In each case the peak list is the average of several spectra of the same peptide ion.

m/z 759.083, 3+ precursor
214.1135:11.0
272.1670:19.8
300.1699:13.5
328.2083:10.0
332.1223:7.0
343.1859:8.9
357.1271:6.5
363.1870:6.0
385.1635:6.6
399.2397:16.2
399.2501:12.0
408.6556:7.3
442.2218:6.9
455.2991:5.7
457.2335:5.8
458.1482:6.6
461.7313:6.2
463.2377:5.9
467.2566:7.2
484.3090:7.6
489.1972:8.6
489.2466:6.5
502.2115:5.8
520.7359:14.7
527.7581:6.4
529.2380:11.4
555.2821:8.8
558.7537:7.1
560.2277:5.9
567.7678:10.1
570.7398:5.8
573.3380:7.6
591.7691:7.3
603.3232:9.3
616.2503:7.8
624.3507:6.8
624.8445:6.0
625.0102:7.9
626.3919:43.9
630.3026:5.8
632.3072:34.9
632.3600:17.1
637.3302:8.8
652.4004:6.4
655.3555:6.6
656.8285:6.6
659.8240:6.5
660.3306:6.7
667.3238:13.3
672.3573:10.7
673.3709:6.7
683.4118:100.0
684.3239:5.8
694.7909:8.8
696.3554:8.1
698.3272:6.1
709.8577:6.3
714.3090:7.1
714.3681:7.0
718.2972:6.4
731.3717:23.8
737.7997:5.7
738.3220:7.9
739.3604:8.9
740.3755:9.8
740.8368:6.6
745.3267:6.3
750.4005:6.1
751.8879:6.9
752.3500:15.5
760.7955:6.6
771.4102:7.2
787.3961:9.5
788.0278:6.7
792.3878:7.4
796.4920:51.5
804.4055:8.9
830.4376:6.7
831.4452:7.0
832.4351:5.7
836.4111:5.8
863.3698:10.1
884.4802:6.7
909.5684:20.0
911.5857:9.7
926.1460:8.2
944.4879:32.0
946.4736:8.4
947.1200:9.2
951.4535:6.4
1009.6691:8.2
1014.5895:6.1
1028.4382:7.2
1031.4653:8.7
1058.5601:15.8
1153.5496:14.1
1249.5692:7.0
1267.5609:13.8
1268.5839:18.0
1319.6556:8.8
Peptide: LWVSSVDYTTDVLIGPQILR
Confidence: 0.90
Modified residues: none; Chemical formula: C105H167N25O31; Theoretical neutral mass: 2274.2260 Da
Peak assignments: 683.4118 = y6+, 796.4920 = y7+, 626.3919 = y5+, 909.5684 = y8+, 272.1670 = a2+, 1268.5839 = b11+ isotope, 399.2397 = b3+, 1267.5609 = b11+, 300.1699 = b2+, 672.3573 = b6+, 787.3961 = b7+, 555.2821 = b5-H2O+, 1249.5692 = b11-H2O+, 673.3709 = b6+ isotope, 455.2991 = y8++

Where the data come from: Source species: Zea mays. Ions fragmented via CID.